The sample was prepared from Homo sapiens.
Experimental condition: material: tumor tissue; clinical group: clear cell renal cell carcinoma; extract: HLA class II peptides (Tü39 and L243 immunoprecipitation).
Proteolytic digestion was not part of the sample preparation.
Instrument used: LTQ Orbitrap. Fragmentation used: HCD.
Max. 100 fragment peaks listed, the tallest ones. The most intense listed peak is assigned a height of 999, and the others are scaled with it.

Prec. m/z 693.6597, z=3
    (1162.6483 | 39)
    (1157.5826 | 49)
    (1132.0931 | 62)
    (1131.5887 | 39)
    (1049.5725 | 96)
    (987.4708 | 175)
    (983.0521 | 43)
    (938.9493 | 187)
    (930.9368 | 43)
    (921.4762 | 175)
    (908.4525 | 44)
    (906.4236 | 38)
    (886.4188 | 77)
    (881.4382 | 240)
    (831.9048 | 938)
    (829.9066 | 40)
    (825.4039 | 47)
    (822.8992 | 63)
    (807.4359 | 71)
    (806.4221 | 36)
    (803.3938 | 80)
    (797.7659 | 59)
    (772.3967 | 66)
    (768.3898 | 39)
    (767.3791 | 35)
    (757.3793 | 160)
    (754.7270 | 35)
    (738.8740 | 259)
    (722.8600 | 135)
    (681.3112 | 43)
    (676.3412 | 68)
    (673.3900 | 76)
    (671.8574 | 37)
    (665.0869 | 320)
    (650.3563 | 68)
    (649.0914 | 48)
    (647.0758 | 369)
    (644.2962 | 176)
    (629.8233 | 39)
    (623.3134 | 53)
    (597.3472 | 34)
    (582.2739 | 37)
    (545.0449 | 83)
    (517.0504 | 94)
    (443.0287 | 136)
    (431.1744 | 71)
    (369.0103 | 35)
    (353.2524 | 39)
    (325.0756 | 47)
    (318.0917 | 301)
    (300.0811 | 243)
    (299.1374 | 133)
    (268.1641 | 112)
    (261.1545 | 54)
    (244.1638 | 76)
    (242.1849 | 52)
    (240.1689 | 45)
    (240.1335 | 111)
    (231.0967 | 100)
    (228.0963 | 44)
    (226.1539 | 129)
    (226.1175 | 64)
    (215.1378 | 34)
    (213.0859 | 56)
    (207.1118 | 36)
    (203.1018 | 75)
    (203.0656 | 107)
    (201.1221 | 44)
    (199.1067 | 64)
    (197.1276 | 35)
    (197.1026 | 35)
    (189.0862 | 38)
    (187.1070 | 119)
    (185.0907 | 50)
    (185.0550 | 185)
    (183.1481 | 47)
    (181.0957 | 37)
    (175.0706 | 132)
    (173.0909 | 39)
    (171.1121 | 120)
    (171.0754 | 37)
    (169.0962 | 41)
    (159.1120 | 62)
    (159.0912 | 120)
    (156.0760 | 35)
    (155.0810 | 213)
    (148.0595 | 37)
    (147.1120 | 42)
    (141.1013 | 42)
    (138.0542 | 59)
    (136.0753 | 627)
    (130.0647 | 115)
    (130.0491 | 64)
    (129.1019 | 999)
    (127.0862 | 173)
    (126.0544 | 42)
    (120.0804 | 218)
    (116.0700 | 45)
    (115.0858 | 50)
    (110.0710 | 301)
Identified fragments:
- 831.9048: y15^2
- 136.0753: immonium Y
- 318.0917: b3
- 738.8740: y13^2
- 300.0811: b3-H2O
- 881.4382: y16^2
- 938.9493: y17^2
- 185.0550: b2-H2O
- 644.2962: y6
- 987.4708: y9
- 757.3793: y7
- 175.0706: a2
- 203.0656: b2
- 803.3938: y14^2
- 886.4188: y8
- 431.1744: y4
- 130.0491: y1-H2O
- 822.8992: y15-H2O^2
- 1157.5826: y11
- 930.9368: b17^2
- 148.0595: y1
Candidates, best first:
1. DSDVGEYRAVTELGRPDAE - 99%
Modifications: none
Chemical formula: C86H135N25O35
Bonds covered: 13 of 18
From protein: HLA class II histocompatibility antigen, DR beta 5 chain (HLA-DRB5, Q30154)
Position in protein: 70-88
Measured neutral mass: 2077.957 Da
Order taken from the database: D1-S2, Y7-R8, A9-V10, G14-R15, P16-D17